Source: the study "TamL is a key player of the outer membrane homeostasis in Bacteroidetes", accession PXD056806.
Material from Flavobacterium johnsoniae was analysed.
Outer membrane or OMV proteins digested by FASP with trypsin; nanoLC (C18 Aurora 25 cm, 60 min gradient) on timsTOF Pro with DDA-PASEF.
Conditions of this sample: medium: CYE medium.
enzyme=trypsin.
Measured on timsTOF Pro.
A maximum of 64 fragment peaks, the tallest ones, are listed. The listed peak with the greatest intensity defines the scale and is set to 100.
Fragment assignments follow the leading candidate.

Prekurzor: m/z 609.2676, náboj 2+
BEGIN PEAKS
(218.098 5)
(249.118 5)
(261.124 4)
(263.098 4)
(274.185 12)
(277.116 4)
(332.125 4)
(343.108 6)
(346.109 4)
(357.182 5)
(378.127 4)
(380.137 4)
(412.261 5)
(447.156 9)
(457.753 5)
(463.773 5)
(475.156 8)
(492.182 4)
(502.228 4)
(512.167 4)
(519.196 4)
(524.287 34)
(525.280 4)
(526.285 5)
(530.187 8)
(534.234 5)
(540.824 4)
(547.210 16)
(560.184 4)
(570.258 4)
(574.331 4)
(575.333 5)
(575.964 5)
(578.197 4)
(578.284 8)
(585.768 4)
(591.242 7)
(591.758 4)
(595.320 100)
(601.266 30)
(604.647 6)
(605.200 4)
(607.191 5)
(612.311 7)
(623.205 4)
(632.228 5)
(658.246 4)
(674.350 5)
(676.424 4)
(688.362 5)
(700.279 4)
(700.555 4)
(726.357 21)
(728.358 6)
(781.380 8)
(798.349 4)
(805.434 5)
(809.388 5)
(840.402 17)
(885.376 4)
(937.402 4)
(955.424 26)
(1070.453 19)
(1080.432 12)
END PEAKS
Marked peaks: 274.185 [y2 +VR]; 524.287 [y4 +SY]; 595.320 [y5 +A]; 726.357 [y6 +M]; 840.402 [y7 +N]; 955.424 [y8 +D]; 1070.453 [y9 +N(deam)]; 263.098 [b2 +FN(deam)]; 378.127 [b3 +D]; 623.205 [b5 +NM]; 578.284 [y5-NH3]; 937.402 [y8-H2O]; 605.200 [b5-H2O]
Potential peptides:
1. FN(deam)DNMASYVR	confident, 99%
Theoretical neutral mass: 1216.5183 Da; Precursor error: +1.9 ppm; Share of listed intensity explained: 47%; Backbone bonds with an ion: 7 of 9; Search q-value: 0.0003; Protein: Outer membrane receptor proteins, mostly Fe transport (SAMN05444388_101690, A0A1M5H4G5); Location: 639-648; Organism: Flavobacterium johnsoniae; Order not shown by the fragments: S7-Y8, V9-R10